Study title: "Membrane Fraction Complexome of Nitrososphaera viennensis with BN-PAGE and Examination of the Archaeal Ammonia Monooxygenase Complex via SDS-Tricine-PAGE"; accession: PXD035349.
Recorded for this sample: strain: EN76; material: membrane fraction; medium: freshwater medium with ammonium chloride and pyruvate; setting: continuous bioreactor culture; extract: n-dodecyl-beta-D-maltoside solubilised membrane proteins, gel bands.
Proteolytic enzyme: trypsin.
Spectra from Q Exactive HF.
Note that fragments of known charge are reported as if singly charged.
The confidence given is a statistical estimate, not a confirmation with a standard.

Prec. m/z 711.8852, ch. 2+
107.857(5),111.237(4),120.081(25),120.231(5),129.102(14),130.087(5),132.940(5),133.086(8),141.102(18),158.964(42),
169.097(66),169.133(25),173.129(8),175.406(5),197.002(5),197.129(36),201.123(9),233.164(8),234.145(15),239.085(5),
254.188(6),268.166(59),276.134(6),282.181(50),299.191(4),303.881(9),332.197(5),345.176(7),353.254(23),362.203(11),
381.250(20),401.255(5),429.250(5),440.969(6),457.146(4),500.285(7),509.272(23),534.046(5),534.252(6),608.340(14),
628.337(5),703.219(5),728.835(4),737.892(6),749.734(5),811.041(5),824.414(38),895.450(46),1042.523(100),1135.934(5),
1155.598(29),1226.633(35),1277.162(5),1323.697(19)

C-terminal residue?
Lysine, written K.

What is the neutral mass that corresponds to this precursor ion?
1421.756 Da. Working: subtract the proton mass 1.00728 from the m/z, then multiply by 2.

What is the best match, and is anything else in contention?
VPAIFASEVFQSK (prob. 99%)

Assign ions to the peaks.
1042.523 = y9 | 169.097 = internal PA | 268.166 = b3 | 282.181 = internal PAI | 895.450 = y8 | 824.414 = y7 | 197.129 = b2 | 1226.633 = y11 | 1155.598 = y10 | 169.133 = a2 | 120.081 = F immonium | 509.272 = y4 | 353.254 = a4 | 381.250 = b4 | 1323.697 = y12 | 141.102 = internal PA-CO | 234.145 = y2 | 129.102 = y1-H2O | 608.340 = y5 | 362.203 = y3 | 500.285 = internal PAIFA | 345.176 = y3-NH3 | 276.134 = internal FQ | 130.087 = y1-NH3 | 332.197 = internal AIF | 429.250 = internal PAIF

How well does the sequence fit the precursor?
Taking 711.8850 as the calculated m/z, the error equals +0.3 ppm.

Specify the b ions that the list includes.
b2, b3 and b4.

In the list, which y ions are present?
y2, y3, y4, y5, y7, y8, y9, y10, y11 and y12.